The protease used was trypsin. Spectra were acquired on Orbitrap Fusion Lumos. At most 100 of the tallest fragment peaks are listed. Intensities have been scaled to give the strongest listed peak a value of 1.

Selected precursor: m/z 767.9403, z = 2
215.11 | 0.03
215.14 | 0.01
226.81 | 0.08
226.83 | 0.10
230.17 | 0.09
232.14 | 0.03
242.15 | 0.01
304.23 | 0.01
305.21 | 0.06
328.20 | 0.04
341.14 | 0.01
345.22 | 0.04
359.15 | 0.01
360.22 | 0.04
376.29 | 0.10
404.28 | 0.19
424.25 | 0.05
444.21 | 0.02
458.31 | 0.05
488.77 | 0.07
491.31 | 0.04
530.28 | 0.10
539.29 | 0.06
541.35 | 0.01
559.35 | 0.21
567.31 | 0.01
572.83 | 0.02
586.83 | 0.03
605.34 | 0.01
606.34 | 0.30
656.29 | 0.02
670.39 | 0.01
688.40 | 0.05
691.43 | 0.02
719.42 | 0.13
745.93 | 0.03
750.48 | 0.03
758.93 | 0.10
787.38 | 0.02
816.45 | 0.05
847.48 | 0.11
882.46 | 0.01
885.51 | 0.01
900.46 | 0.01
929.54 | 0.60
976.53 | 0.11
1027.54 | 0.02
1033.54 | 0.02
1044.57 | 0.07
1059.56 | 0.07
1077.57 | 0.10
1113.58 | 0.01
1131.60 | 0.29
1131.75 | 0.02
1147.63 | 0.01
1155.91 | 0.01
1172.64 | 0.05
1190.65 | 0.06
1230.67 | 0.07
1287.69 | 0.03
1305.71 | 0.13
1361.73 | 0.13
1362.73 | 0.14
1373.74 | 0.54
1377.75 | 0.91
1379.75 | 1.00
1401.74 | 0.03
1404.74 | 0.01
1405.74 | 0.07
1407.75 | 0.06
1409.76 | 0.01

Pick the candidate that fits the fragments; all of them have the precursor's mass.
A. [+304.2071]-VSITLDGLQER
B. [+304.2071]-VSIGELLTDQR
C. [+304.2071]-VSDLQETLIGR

Option C. In terms of matched b and y ions, the counts are 4 for A, 4 for B and 17 for C.

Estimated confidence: 0.99
Assignments:
ion	m/z
y8	929.54
b3	606.34
y10	1131.60
y5	559.35
b1	404.28
b4	719.42
b6	976.53
b5	847.48
b7	1077.57
p-18^2	758.93
a1	376.29
y9	1044.57
b7-18	1059.56
tag ion	305.21
b8	1190.65
y4	458.31
b8-18	1172.64
y6	688.40
y7	816.45
y3	345.22
b2	491.31
y3-17	328.20
y2	232.14
y2-17	215.11
int. SDLQ	444.21
y9-17	1027.54
a4	691.43
y6-18	670.39
y10-18	1113.58
y5-18	541.35
int. LQ	242.15
int. QET-18	341.14
int. QET	359.15
int. TL	215.14